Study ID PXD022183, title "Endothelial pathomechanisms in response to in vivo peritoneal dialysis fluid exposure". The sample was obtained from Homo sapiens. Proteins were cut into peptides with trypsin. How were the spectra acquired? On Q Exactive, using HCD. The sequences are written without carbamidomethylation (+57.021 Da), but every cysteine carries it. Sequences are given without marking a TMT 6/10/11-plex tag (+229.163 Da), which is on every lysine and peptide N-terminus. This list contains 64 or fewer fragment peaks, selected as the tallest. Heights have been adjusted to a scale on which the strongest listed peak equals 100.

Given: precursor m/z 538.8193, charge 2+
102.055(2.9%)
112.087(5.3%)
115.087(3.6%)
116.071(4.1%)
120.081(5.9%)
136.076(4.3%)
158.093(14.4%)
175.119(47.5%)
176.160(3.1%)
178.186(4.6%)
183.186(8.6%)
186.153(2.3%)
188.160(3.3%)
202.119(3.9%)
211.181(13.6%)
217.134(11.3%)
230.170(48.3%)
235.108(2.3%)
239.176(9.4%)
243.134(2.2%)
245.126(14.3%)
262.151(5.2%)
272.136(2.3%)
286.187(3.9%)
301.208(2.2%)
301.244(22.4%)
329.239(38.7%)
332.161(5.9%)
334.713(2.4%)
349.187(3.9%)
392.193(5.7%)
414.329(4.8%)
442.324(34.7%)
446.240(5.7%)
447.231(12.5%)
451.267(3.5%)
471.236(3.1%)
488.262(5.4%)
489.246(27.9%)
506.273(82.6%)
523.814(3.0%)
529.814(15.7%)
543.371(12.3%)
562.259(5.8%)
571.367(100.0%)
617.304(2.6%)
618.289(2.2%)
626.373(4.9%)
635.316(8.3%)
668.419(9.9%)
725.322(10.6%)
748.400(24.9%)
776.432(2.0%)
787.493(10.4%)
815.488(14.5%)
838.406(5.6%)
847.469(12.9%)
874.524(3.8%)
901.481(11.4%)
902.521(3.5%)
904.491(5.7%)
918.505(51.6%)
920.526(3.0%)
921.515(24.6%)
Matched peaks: 102.055 is immonium E | 112.087 is immonium R-NH3 | 120.081 is immonium F | 158.093 is y_1-NH3 | 175.119 is y_1 | 230.170 is tag ion | 235.108 is internal FS | 243.134 is internal IE | 245.126 is y_2-NH3 | 262.151 is y_2 | 301.244 is a_1 | 329.239 is b_1 | 332.161 is internal PFS | 392.193 is y_3-NH3 | 414.329 is a_2 | 442.324 is b_2 | 488.262 is y_4-H2O | 489.246 is y_4-NH3 | 506.273 is y_4 | 529.814 is prec-H2O++ | 543.371 is a_3 | 571.367 is b_3 | 617.304 is y_5-H2O | 618.289 is y_5-NH3 | 635.316 is y_5 | 668.419 is b_4 | 748.400 is y_6 | 787.493 is a_5 | 815.488 is b_5 | 874.524 is a_6 | 902.521 is b_6
Peptide call: VIEPFSR (0.99)
Modifications: only the fixed ones
Theoretical neutral mass: 1075.6229 Da
Mass error: +1.1 ppm
Matched intensity: 70%
Organism: Homo sapiens
Measured neutral mass: 1075.624 Da
Order taken from the database: none